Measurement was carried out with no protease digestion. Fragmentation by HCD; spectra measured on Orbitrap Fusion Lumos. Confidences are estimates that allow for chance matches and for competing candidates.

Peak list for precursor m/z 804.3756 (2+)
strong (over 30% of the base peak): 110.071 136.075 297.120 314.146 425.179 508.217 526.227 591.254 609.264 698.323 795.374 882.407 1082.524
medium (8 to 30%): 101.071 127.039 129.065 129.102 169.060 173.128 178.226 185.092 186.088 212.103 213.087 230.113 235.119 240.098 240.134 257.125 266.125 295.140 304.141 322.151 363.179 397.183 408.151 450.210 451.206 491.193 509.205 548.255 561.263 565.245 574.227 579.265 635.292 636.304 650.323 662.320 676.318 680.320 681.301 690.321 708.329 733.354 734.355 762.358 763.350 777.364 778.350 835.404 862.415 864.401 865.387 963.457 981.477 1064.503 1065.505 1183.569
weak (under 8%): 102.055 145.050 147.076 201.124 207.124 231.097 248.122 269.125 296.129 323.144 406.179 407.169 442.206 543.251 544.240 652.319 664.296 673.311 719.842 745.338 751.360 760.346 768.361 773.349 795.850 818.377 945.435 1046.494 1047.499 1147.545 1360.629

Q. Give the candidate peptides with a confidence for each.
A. [Gln->pyro-Glu]-QGQQTTVSPHQGQQT
Assignment confidence: confident, 99%

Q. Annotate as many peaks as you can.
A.
m/z 297.12: b3
m/z 698.32: y6
m/z 795.37: y7
m/z 425.18: b4
m/z 882.41: y8
m/z 314.15: int GQQ
m/z 1082.52: y10
m/z 526.23: b5
m/z 609.26: b6-H2O
m/z 110.07: imm(H)
m/z 508.22: b5-H2O
m/z 266.13: int HQ
m/z 981.48: y9
m/z 235.12: int PH
m/z 1183.57: y11
m/z 101.07: imm(Q)
m/z 363.18: int PHQ
m/z 676.32: int PHQGQQ
m/z 777.36: y7-H2O
m/z 185.09: int SP
m/z 230.11: y2-H2O
m/z 186.09: int GQ
m/z 778.35: y7-NH3
m/z 708.33: b7-H2O
m/z 561.26: y5
m/z 963.46: y9-H2O
m/z 1065.51: y10-NH3
m/z 451.21: int HQGQ
m/z 257.13: int QQ
m/z 681.30: y6-NH3
m/z 450.21: int SPHQ
m/z 548.26: int PHQGQ
m/z 173.13: int TV-CO
m/z 408.15: b4-NH3
m/z 864.40: y8-H2O
m/z 322.15: int SPH
m/z 865.39: y8-NH3
m/z 304.14: int SPH-H2O
m/z 169.06: b2
m/z 397.18: a4
m/z 231.10: y2-NH3
m/z 543.25: y5-H2O
m/z 207.12: int PH-CO
m/z 201.12: int TV
m/z 323.14: int HQG
m/z 442.21: int QGQQ
m/z 269.13: a3
m/z 248.12: y2
m/z 544.24: y5-NH3
m/z 1360.63: b13
m/z 407.17: b4-H2O
m/z 102.06: y1-H2O

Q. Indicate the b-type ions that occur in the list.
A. b2, b3, b4, b5 and b13.